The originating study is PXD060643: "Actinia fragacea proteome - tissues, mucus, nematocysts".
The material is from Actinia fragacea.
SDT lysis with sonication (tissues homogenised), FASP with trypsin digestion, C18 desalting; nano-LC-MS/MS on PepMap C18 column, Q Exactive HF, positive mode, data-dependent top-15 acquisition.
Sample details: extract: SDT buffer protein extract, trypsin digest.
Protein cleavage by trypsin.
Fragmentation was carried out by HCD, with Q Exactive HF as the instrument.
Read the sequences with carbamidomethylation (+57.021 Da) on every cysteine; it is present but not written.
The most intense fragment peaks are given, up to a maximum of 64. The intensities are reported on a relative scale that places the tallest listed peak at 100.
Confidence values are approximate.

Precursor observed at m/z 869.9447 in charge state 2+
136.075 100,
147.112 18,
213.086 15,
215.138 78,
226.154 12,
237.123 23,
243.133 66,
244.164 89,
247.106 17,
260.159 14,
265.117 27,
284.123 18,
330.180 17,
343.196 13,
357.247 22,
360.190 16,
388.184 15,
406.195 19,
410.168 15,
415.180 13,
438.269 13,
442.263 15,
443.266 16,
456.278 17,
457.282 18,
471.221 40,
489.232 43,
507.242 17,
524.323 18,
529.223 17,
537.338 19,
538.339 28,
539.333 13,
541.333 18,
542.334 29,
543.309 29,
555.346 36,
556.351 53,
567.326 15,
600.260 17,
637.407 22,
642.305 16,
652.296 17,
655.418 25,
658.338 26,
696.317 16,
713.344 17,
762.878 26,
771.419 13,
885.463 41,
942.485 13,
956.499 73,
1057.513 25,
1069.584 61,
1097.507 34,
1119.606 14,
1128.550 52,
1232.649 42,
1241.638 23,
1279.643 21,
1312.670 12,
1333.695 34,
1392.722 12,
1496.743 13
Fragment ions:
mz,ion
136.075,imm Y
147.112,y1+
215.138,a2+
226.154,y2-H2O+
237.123,internal-YT-CO
243.133,b2+
244.164,y2+
247.106,internal-YT-H2O
265.117,internal-YT
357.247,y3+
388.184,b3-H2O+
406.195,b3+
415.180,internal-IDGE
489.232,b4-H2O+
507.242,b4+
543.309,y5+
652.296,b5-H2O+
658.338,y6+
771.419,y7+
885.463,y8+
956.499,y9+
1069.584,y10+
1232.649,y11+
1333.695,y12+
1496.743,y13+
ID: ELYTYLANIDGEIPK - 0.99
PTMs: none
Elemental formula: C80H123N17O26
Theoretical neutral mass: 1737.8825 Da
Precursor mass error: -4.4 ppm
Matched intensity: 53%
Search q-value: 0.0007
Measured neutral mass: 1737.875 Da
Order not shown by the fragments: E1-L2, G11-E12
Probably mixed in: AGSPDALADYLQEVYK/2 at m/z 870.42, with y7+ 942.485, y8+ 1057.513, y9+ 1128.550, y10+ 1241.638, y11+ 1312.670